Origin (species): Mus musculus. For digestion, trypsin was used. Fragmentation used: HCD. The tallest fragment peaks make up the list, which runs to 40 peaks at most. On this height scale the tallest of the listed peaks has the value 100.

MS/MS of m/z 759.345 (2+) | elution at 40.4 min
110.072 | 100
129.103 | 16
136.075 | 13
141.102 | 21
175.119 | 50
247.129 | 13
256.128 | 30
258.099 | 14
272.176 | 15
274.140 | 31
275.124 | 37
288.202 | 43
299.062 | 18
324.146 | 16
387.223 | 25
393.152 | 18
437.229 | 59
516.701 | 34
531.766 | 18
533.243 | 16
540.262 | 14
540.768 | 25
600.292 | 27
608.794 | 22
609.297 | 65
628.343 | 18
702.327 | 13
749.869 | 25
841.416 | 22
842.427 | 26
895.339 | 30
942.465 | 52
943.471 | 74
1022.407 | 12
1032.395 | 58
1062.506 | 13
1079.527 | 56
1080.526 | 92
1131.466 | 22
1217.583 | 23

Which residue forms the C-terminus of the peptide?
Arginine (R)

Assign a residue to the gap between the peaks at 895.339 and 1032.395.
Spacing 137.056 -> histidine (H), residue mass 137.059.

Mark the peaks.
y1 (175.119), y4 (533.243), y7 (895.339), y8 (1032.395), y8^2+ (516.701), y9 (1131.466), b3 (274.140), b4 (387.223), b3-H2O (256.128), H immonium (110.072)

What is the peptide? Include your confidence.
SSVLVHC[+57.0215]SDGWDR (very high, 99%)

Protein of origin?
Myotubularin (Mtm1, Q9Z2C5), residues 369 to 381.